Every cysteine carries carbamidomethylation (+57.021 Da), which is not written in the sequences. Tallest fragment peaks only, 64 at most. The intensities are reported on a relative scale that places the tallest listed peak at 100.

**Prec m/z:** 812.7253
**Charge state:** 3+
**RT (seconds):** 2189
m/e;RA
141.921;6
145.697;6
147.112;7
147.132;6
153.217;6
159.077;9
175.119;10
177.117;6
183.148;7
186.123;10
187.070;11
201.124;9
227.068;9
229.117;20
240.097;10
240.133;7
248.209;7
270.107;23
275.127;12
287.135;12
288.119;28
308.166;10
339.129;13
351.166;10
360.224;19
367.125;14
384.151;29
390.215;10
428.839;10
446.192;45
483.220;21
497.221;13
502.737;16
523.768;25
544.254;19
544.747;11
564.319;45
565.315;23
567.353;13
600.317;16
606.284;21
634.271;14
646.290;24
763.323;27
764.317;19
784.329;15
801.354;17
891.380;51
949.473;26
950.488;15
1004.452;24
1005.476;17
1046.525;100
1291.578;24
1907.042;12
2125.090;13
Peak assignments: 147.112 is y1 +K; 360.224 is y3 +NV; 564.319 is y5 +GF; 949.473 is y9; 1046.525 is y10 +P; 523.768 is y10++; 229.117 is b2 +VE; 497.221 is b4 +MH; 634.271 is b5 +H; 763.323 is b6 +E; 891.380 is b7 +Q; 446.192 is b7++; 1004.452 is b8 +L; 502.737 is b8++; 1291.578 is b11 +TEG; 646.290 is b11++; 544.254 is b9-H2O++; 544.747 is b9-NH3++; 201.124 is a2; 606.284 is a5; 159.077 is int(EG-CO); 187.070 is int(EG); 270.107 is int(PGD); 275.127 is int(HH); 288.119 is int(TEG); 384.151 is int(PGDN); 483.220 is int(PGDNV)
Suggested sequence: VEMHHEQLTEGVPGDNVGFNVK, probability 99%
Mods: none
Formula: C105H162N30O35S
Calculated monoisotopic mass: 2435.1540 Da
Precursor mass error: +0.0 ppm
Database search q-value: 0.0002
Organism: Madurella mycetomatis
Specificity: one end was not made by the enzyme
Residues the ladder does not order: V1-E2, M3-H4, T9-G11, G14-V17, G18-F19, N20-V21

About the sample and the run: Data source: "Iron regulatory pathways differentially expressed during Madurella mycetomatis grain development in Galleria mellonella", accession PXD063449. The sample was obtained from Madurella mycetomatis. Recorded for this sample: strain: MM55; material: mycelia; treatment: iron limitation; time: 7 days; medium: iron-deplete yeast nitrogen base with glucose and glutamine, pH 6.5; extract: SDS lysate, FASP tryptic digest. The proteins underwent trypsin digestion. Fragmentation was carried out by HCD, with Q Exactive as the instrument.